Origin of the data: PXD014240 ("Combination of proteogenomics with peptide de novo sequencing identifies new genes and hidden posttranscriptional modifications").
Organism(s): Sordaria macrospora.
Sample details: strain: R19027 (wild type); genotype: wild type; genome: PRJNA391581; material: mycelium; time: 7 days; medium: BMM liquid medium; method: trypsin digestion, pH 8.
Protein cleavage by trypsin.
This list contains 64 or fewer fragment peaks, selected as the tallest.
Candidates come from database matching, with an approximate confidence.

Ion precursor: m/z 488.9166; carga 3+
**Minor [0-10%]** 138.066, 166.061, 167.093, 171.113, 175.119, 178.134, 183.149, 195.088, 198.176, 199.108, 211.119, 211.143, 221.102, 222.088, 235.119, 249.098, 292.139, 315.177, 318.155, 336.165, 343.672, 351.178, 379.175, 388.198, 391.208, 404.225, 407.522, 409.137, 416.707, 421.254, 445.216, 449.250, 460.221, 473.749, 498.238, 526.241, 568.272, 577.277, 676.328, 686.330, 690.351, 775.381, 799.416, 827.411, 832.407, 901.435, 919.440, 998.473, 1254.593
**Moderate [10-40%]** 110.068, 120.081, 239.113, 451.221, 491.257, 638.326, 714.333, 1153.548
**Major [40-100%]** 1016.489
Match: LPTHPSGHFSGTAR 0.99
Monoisotopic mass: 1463.7270 Da; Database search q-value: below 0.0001; Order not shown by the fragments: G11-A13
Matched peaks: 120.08 -> imm(F) | 167.09 -> internal GH-CO | 171.11 -> internal PT-CO | 175.12 -> y1 | 183.15 -> a2 | 195.09 -> internal GH | 199.11 -> internal PT | 211.12 -> internal TH-CO | 211.14 -> b2 | 221.10 -> internal TH-H2O | 235.12 -> internal HP | 239.11 -> internal TH | 318.16 -> internal PTH-H2O | 336.17 -> internal PTH | 388.20 -> y7++ | 404.23 -> y4 | 416.71 -> y8++ | 421.25 -> a4 | 449.25 -> b4 | 451.22 -> y9-H2O++ | 460.22 -> y9++ | 491.26 -> y5 | 526.24 -> internal PSGHF | 568.27 -> y11-H2O++ | 577.28 -> y11++ | 638.33 -> y6 | 676.33 -> y13++ | 690.35 -> b7 | 775.38 -> y7 | 799.42 -> a8 | 827.41 -> b8 | 832.41 -> y8 | 901.44 -> y9-H2O | 919.44 -> y9 | 998.47 -> y10-H2O | 1016.49 -> y10 | 1153.55 -> y11 | 1254.59 -> y12